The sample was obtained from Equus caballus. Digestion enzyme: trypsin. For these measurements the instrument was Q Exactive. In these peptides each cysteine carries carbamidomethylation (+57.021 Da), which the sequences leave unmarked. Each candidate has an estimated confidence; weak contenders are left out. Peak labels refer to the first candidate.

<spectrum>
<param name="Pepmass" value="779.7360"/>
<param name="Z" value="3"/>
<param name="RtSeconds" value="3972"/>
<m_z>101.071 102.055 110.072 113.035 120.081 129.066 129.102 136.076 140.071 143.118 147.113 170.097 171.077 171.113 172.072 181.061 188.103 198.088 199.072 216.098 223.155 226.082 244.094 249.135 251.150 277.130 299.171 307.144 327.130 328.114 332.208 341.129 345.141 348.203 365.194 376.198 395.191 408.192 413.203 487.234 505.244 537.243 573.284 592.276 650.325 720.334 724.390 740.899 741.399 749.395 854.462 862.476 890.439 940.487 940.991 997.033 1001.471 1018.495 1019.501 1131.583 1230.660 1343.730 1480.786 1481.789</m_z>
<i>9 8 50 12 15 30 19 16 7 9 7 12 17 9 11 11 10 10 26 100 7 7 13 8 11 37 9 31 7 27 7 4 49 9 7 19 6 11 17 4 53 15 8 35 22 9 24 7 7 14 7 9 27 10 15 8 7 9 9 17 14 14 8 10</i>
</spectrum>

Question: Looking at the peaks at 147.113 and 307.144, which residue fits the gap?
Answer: A residue mass of 160.031, that of cysteine (C) with carbamidomethylation, matches the observed gap of 160.031.

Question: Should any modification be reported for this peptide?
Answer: No modifications to list.

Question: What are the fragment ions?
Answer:
147.113	y1
307.144	y2
408.192	y3
505.244	y4
592.276	y5
720.334	y6
890.439	y8
1018.495	y9
1131.583	y10
1230.660	y11
1343.730	y12
1480.786	y13
740.899	y13²⁺
854.462	y16²⁺
940.487	y18²⁺
997.033	y19²⁺
216.098	b2
345.141	b3
129.102	y1-H2O
487.234	y4-H2O
1001.471	y9-NH3
198.088	b2-H2O
199.072	b2-NH3
327.130	b3-H2O
328.114	b3-NH3
188.103	a2
129.066	int AG
143.118	int LG-CO
171.113	int LG
223.155	int HL-CO
226.082	int NE-H2O
244.094	int NE
251.150	int HL
299.171	int LQG
365.194	int AGVH
101.071	imm Q
102.055	imm E
110.072	imm H
741.399	y13²⁺ isotope
940.991	y18²⁺ isotope
1019.501	y9 isotope
1481.789	y13 isotope

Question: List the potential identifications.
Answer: TNELGDAGVHLVLQGLQSPTCK
Estimated probability: 99%
Close rivals: none close

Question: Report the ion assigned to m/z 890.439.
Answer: The ion at m/z 890.439 is y8, corresponding to the last 8 residues (GLQSPTCK), charge 1+.

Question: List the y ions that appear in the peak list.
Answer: y1, y2, y3, y4, y5, y6, y8, y9, y10, y11, y12, y13, y16, y18 and y19.

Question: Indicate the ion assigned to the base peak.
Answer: m/z 216.098 is assigned as b2, that is, the first 2 residues (TN), charge 1+.

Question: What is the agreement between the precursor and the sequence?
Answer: +2.9 ppm, based on a calculated m/z of 779.7338.